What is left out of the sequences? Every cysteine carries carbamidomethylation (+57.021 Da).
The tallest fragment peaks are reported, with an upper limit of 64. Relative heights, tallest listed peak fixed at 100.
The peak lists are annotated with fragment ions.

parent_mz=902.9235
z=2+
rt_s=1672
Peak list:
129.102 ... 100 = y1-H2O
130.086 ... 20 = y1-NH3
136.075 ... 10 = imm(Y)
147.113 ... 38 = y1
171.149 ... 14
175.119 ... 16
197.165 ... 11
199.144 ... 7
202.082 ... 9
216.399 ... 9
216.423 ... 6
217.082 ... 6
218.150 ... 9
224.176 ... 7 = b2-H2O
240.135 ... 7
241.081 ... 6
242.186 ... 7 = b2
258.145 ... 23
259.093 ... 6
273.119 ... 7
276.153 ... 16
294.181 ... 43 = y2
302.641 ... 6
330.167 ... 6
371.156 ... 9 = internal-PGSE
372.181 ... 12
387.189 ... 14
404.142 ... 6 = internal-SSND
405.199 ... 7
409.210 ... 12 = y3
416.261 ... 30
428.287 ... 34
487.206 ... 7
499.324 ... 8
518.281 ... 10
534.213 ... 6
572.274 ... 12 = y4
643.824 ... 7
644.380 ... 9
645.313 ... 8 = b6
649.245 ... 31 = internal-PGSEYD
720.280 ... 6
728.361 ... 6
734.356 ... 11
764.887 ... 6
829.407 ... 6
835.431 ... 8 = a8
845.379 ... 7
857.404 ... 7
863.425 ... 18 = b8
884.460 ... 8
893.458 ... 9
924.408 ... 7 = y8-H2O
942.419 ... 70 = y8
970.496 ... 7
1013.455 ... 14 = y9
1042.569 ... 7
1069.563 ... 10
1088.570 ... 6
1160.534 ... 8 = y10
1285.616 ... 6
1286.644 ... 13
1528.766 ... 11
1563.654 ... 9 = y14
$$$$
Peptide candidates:
#1 KISSNDFAPGSEYDFK (99%)
Modified residues: none
Theoretical neutral mass: 1803.8315 Da
Precursor mass error: +0.5 ppm
Share of listed intensity explained: 50%
Bonds covered: 8 of 15
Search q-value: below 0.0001
Taxon: Echinococcus multilocularis

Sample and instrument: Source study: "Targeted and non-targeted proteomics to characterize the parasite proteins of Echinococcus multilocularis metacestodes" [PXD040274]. The sample comes from Echinococcus multilocularis. The sample: material: metacestode vesicle tissue; method: nanoLC C18, Q Exactive, data-dependent label-free. Protease used: trypsin. Fragmentation mode: HCD.